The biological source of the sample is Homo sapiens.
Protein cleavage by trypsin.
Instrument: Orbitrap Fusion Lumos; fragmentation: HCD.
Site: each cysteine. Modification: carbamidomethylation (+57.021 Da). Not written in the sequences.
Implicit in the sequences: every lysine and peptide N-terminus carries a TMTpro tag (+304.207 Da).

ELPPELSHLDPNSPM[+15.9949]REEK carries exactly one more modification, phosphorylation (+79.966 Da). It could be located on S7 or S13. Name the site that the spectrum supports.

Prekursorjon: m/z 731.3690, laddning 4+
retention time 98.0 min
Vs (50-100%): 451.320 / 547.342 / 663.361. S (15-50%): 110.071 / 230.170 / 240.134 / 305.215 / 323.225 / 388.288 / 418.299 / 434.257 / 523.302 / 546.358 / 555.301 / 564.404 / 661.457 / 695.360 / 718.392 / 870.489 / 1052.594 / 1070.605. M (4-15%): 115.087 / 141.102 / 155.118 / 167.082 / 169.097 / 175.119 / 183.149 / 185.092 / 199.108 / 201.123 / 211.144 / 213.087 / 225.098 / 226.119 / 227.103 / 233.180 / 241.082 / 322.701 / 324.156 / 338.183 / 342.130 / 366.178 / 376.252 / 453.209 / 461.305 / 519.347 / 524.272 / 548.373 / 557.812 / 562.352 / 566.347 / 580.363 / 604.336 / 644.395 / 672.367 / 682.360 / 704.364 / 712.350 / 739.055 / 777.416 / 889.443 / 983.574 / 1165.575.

S13 bears the modification, and the peptide is ELPPELSHLDPNS[+79.9663]PM[+15.9949]REEK. Agreement with b8(2+) at 604.336, b10(2+) at 718.392 and b7 at 1070.605 is found for S13 but not for S7.

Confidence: 0.99
Peak labels:
| m/z | ion |
|---|---|
| 451.32 | y1 |
| 580.36 | y2 |
| 338.18 | y5(3+) |
| 555.30 | y6(2+) |
| 434.26 | b1 |
| 547.34 | b2 |
| 644.40 | b3 |
| 870.49 | b5 |
| 983.57 | b6 |
| 1070.61 | b7 |
| 604.34 | b8(2+) |
| 718.39 | b10(2+) |
| 562.35 | y2-H2O |
| 523.30 | y6-CH4SO(2+) |
| 695.36 | y9-H3PO4(2+) |
| 1052.59 | b7-H2O |
| 519.35 | a2 |
| 183.15 | LP-CO internal |
| 185.09 | DP-CO internal |
| 199.11 | PE-CO internal |
| 201.12 | LS internal |
| 211.14 | LP internal |
| 213.09 | DP internal |
| 225.10 | SH internal |
| 227.10 | PE internal |
| 324.16 | PPE internal |
| 366.18 | HLD internal |
| 453.21 | SHLD internal |
| 524.27 | PPELS internal |
| 110.07 | Imm-H |
| 305.22 | intact tag |